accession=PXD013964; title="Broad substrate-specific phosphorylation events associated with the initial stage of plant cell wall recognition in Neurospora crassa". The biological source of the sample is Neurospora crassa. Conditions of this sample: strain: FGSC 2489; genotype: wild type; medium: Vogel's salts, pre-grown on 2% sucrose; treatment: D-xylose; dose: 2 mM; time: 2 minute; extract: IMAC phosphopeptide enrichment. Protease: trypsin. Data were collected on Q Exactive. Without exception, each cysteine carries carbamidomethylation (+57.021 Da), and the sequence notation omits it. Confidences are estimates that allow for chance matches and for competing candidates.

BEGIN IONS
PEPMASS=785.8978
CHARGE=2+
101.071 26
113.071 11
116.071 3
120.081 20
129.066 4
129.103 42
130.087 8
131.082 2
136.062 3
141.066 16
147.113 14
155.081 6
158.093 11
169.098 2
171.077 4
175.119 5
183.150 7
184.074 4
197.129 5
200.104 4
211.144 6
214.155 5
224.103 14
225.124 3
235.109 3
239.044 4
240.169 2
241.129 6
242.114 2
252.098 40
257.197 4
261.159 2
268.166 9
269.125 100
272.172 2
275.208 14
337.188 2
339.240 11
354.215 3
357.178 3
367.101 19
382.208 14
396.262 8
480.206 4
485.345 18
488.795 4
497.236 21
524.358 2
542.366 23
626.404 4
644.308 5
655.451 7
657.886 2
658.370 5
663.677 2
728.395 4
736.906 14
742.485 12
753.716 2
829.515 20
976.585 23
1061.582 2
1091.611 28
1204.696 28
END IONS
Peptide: S[Phospho]AQLDFSSLGPLKK
P(correct): 99%
Modified residues: phosphorylation on S1
Molecular formula: C67H112N17O24P
Error: +0.4 ppm
Intensity explained: 78%
Bond coverage: 11 of 13
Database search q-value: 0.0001
Protein: DUF7918 domain-containing protein (NCU04761, Q7S692)
Order taken from the database: S1-A2, P11-L12
Annotated peaks:
- y1, 147.113
- y2, 275.208
- y4, 485.345
- y5, 542.366
- y6, 655.451
- y7, 742.485
- y8, 829.515
- y9, 976.585
- y9^2, 488.795
- y10, 1091.611
- y11, 1204.696
- b2, 239.044
- b3, 367.101
- y1-H2O, 129.103
- y1-NH3, 130.087
- y2-H2O, 257.197
- y12-NH3^2, 658.370
- b2-H3PO4, 141.066
- b3-H3PO4, 269.125
- b4-H3PO4, 382.208
- b5-H3PO4, 497.236
- b6-H3PO4, 644.308
- precursor-H3PO4^2, 736.906
- internal GP, 155.081
- internal PL-CO, 183.150
- internal AQ, 200.104
- internal PL, 211.144
- internal FS, 235.109
- internal LGP, 268.166
- internal PLK, 339.240
- internal QLD, 357.178
- internal GPLK, 396.262
- imm Q, 101.071
- imm F, 120.081